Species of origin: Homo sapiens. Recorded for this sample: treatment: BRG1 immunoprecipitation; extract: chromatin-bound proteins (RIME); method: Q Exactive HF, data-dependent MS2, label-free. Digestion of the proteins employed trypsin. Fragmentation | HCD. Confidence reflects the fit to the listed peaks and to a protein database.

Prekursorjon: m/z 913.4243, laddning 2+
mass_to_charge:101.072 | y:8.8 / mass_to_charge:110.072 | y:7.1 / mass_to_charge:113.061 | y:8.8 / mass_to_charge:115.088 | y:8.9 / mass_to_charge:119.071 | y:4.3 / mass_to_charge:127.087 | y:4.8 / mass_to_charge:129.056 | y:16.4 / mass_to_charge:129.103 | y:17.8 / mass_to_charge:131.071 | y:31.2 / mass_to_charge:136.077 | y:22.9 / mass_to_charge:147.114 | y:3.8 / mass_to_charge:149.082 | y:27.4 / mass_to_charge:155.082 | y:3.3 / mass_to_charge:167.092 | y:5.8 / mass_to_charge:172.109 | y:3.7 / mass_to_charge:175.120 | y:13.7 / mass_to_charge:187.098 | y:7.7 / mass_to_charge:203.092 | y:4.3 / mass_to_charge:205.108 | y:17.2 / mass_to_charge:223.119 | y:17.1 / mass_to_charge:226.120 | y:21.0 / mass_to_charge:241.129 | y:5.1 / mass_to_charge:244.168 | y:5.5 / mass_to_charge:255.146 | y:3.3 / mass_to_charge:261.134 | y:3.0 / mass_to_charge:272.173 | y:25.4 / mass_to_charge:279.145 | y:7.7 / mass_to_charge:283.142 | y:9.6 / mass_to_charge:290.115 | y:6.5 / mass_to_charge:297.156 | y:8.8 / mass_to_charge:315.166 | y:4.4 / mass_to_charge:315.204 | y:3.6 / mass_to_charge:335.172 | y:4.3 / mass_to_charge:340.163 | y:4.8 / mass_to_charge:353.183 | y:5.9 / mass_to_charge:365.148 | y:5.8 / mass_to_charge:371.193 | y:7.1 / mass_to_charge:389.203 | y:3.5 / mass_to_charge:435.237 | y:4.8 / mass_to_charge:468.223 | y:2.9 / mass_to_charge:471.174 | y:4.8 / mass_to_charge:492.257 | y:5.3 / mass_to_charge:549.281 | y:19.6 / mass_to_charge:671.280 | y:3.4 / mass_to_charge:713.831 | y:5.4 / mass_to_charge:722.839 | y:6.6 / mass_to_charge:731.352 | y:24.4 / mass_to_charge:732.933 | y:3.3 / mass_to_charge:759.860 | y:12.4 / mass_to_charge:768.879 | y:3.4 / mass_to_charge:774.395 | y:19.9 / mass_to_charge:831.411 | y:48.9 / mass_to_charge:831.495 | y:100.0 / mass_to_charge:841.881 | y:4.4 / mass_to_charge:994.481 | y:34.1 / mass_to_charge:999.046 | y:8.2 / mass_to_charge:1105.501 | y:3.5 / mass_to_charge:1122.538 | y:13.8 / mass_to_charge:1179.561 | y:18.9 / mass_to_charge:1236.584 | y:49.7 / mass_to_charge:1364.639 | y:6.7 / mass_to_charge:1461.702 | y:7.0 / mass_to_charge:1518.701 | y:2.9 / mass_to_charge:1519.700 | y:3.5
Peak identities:
175.12,y1
272.17,y2
435.24,y3
492.26,y4
549.28,y5
774.40,y7
831.41,y8
994.48,y9
1122.54,y10
1179.56,y11
1236.58,y12
1364.64,y13
1461.70,y14
731.35,y14^2
759.86,y15^2
365.15,b4
255.15,y2-NH3
722.84,y14-NH3^2
290.12,b3-H2O
127.09,internal-GP-CO
155.08,internal-GP
226.12,internal-PQ
283.14,internal-GPQ
340.16,internal-GPQG
468.22,internal-PQGGQ
101.07,immonium Q
136.08,immonium Y
Candidate sequences:
1. GSYGPQGGQYGPQGGYPR 99%
Modified residues: none
Formula: C80H112N24O26
Monoisotopic mass: 1824.8180 Da
Share of listed intensity explained: 51%
Backbone bonds with an ion: 14 of 17
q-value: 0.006
From protein: AT-rich interactive domain-containing protein 1A (ARID1A, O14497)
Location: 794-811
Neutral mass: 1824.834 Da
Termini: one end was not made by the enzyme
Residues whose order the peaks leave open: G1-Y3, P12-Q13